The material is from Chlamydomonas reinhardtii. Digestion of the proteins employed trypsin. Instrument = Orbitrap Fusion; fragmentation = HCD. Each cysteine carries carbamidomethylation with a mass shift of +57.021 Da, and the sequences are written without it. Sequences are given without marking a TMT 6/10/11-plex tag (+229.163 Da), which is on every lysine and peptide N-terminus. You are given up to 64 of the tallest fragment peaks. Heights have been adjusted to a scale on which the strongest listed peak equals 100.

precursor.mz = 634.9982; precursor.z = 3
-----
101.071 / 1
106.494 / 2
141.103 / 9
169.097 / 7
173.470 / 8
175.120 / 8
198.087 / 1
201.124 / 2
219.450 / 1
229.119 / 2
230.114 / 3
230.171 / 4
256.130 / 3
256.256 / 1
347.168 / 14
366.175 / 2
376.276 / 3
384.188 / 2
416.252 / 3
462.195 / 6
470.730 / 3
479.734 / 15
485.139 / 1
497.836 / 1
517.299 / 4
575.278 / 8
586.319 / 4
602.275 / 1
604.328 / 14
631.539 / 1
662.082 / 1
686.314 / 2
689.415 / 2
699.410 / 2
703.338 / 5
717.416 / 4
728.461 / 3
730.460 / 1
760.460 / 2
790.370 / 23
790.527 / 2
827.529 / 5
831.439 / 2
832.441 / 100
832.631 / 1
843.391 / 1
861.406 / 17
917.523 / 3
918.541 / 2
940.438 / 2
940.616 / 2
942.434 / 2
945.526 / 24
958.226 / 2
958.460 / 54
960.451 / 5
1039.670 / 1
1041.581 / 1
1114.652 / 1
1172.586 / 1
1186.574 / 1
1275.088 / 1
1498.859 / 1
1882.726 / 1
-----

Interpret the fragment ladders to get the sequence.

In neutral form, the 3+ precursor at m/z 634.9982 has a mass of 1901.973 Da.

The y ions, taken from the C-terminus, build up from water plus a proton (19.018):
y1 175.120: +156.102 = R
y3 347.168: +172.048 = a gap consistent with D + G
y4 462.195: +115.027 = D
y5 575.278: +113.083 = L/I
y6 703.338: +128.060 = Q
y7 790.370: +87.032 = S
y8 861.406: +71.036 = A
y9 958.460: +97.054 = P
y11 1186.574: +228.114 = a gap consistent with D + L/I, or E + V
Beyond the last y ion, up to the whole peptide (MH+): 716.41 = an unassigned stretch

b ladder, read from the N-terminal end, beginning with a proton (1.007):
b1 416.252: +415.245 = W with the terminal +229.16
b2 517.299: +101.047 = T
b3 604.328: +87.029 = S
b4 717.416: +113.088 = L/I
b5 832.441: +115.025 = D
b6 945.526: +113.085 = L/I

These steps get as far as WTSLDLPASQLD<172.048>R, leaving the gaps open. Read L as L or I.

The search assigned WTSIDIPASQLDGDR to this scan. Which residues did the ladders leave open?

172.048 = GD (calculated 172.048)
Whole peptide: calculated 1901.969 Da, measured 1901.973.

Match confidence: 99%
Assignments:
mz,ion
101.07,Q immonium
141.10,internal PA-CO
169.10,internal PA
175.12,y1
201.12,internal SI
229.12,internal ID
230.17,cleaved tag
256.13,internal PAS
347.17,y3
384.19,internal PASQ
416.25,b1
462.20,y4
470.73,y9-H2O++
479.73,y9++
517.30,b2
575.28,y5
586.32,b3-H2O
604.33,b3
686.31,y6-NH3
689.42,a4
699.41,b4-H2O
703.34,y6
717.42,b4
790.37,y7
832.44,b5
843.39,y8-H2O
861.41,y8
945.53,b6
958.46,y9
1186.57,y11